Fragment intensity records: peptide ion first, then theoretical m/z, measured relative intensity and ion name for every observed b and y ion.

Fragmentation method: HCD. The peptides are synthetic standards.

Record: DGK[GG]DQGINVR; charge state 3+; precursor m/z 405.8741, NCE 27
173.056 4 b2
175.119 12 y1
194.619 1 y3²⁺
251.161 2 y4²⁺
265.614 2 b4²⁺
274.187 10 y2
329.643 1 b5²⁺
388.230 100 y3
415.194 9 b3
501.314 19 y4
522.283 3 y8²⁺
530.221 4 b4
558.336 49 y5
658.279 5 b5
686.394 4 y6
715.301 11 b6
801.421 7 y7

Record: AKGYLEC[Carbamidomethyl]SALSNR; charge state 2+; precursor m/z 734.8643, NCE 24
175.119 7 y1
200.139 36 b2
257.161 4 b3
289.162 4 y2
376.194 23 y3
420.224 14 b4
489.278 10 y4
525.256 3 y9²⁺
533.308 18 b5
560.315 9 y5
606.788 2 y10²⁺
635.298 3 y11²⁺
647.347 18 y6
662.351 17 b6
699.346 34 y12²⁺
807.378 44 y7
822.381 5 b7
909.413 5 b8
936.420 57 y8
980.451 6 b9
1049.504 56 y9
1093.535 11 b10
1180.567 3 b11
1212.568 17 y10
1269.589 100 y11
1294.610 3 b12

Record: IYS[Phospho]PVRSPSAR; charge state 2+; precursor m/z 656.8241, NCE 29
175.119 13 y1
246.156 2 y2
337.191 6 y6²⁺
430.241 8 y4
435.251 100 y8²⁺
517.273 16 y5
518.750 11 y9²⁺
600.282 8 y10²⁺
673.374 2 y6
796.375 6 b6
883.407 2 b7

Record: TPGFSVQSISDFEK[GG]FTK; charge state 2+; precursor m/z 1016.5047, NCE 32
147.113 15 y1
199.108 28 b2
248.160 18 y2
256.129 47 b3
395.229 32 y3
403.198 35 b4
490.230 19 b5
589.298 23 b6
637.367 61 y4
717.357 22 b7
766.409 21 y5
913.478 45 y6
917.473 10 b9
965.981 21 y16²⁺
1028.505 29 y7
1115.537 100 y8
1228.621 27 y9
1315.653 82 y10
1443.711 48 y11
1542.780 22 y12
1629.812 34 y13

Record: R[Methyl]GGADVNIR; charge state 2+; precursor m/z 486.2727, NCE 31
175.119 41 y1
285.653 3 b6²⁺
288.203 4 y2
342.675 3 b7²⁺
356.204 2 b4
402.246 2 y3
471.231 100 b5
501.314 85 y4
570.299 17 b6
616.341 3 y5
684.342 47 b7
687.378 2 y6
744.400 8 y7
797.426 12 b8
801.421 31 y8

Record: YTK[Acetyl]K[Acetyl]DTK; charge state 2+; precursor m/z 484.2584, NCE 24
147.113 15 y1
248.160 100 y2
265.118 56 b2
352.203 18 y5²⁺
363.187 13 y3
402.727 47 y6²⁺
435.224 12 b3
533.293 38 y4
605.329 6 b4
703.398 92 y5
720.356 26 b5
804.446 48 y6
821.404 3 b6

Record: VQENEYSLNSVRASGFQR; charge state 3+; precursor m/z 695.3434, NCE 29
175.119 2 y1
228.134 19 b2
357.177 4 b3
460.757 1 y8²⁺
504.273 3 y9²⁺
561.294 5 y10²⁺
600.262 1 b5
617.836 6 y11²⁺
661.352 24 y12²⁺
665.337 1 y6
742.884 33 y13²⁺
807.405 14 y14²⁺
864.427 36 y15²⁺
928.948 100 y16²⁺
992.977 5 y17²⁺

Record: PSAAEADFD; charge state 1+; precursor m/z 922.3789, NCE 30
185.092 22 b2
256.129 82 b3
281.113 15 y2
327.166 85 b4
456.209 90 b5
527.246 53 b6
642.273 100 b7
789.341 15 b8

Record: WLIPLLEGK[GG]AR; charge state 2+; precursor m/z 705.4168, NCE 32
175.119 1 y1
300.171 49 b2
413.255 4 b3
499.293 22 y8²⁺
510.307 1 b4
545.315 7 y4
555.835 5 y9²⁺
674.358 9 y5
787.442 12 y6
900.526 6 y7
997.579 100 y8
1110.663 10 y9
1223.747 1 y10